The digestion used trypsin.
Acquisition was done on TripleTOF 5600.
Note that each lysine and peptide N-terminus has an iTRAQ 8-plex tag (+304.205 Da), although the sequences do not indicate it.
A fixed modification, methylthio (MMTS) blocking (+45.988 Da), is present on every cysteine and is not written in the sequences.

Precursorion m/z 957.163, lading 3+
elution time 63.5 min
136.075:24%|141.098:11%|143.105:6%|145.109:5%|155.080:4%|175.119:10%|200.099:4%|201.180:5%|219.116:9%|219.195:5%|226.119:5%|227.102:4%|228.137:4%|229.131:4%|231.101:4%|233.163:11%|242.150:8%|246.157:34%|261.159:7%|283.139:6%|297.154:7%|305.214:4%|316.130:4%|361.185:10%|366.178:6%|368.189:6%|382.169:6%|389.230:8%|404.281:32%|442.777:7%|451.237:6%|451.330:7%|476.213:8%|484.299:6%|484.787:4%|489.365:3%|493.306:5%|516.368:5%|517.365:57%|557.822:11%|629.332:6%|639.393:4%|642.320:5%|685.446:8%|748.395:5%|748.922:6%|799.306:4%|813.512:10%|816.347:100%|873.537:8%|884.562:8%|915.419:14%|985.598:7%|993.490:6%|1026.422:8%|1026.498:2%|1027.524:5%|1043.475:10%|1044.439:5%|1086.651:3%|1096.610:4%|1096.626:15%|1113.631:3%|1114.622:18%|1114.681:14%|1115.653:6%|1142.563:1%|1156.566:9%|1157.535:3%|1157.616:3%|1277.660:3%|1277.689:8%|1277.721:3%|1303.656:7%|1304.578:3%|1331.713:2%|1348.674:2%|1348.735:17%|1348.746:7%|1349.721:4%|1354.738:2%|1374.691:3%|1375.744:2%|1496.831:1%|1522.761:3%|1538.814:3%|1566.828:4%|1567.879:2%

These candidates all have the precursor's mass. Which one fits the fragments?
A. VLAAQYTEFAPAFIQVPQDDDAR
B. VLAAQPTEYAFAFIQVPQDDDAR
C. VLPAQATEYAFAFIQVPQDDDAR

C
A count of matched b and y ions gives 12 for A, 17 for B and 19 for C.

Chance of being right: 0.99
Explained peaks:
y1	175.119
y2	246.157
y3	361.185
y4	476.213
y7	816.347
y8	915.419
y9	1043.475
y10	1156.566
y12	1374.691
b1	404.281
b2	517.365
b4	685.446
b5	813.512
b6	884.562
b7	985.598
b8	1114.622
b9	1277.689
b10	1348.746
b12	1566.828
y2-NH3	229.131
y7-NH3	799.306
b8-H2O	1096.626
b10-NH3	1331.713
a2	489.365
a8	1086.651
int(PQ)	226.119
int(FI-CO)	233.163
int(IQ)	242.150
int(FI)	261.159
int(PAQ)	297.154
int(FAF)	366.178
immonium Y	136.075
cleaved tag	305.214